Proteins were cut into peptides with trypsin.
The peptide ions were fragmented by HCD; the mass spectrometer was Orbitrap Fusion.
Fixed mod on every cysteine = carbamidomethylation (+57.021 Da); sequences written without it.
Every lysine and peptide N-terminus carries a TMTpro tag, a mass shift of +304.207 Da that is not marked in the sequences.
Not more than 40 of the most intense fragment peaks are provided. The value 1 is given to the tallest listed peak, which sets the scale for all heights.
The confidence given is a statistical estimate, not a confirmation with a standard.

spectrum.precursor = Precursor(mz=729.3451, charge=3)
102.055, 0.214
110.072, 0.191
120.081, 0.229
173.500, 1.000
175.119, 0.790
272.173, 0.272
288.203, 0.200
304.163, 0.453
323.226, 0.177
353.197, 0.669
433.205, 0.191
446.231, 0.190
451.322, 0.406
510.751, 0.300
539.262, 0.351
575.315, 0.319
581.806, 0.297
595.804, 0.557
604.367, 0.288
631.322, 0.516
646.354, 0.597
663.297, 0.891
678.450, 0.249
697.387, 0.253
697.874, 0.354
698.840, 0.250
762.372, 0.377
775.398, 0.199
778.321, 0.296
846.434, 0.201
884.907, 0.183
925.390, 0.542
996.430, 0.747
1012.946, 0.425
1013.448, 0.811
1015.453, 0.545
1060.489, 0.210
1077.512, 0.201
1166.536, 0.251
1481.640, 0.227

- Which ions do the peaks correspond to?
  175.12 y1
304.16 y2
433.21 y3
663.30 y5
778.32 y6
925.39 y7
996.43 y8
1166.54 y10
1481.64 y13
353.20 b3++
446.23 b5++
510.75 b6++
1077.51 b7
539.26 b7++
595.80 b8++
631.32 b9++
762.37 b11++
1060.49 b7-NH3
102.06 Imm-E
120.08 Imm-F

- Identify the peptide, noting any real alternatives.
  {"REDGEEGIAFDTEEER": "confident, 99%"}

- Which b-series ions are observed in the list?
  b3, b5, b6, b7, b8, b9 and b11.

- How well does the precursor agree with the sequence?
  The calculated m/z equals 729.3438; accordingly, the error equals +1.8 ppm.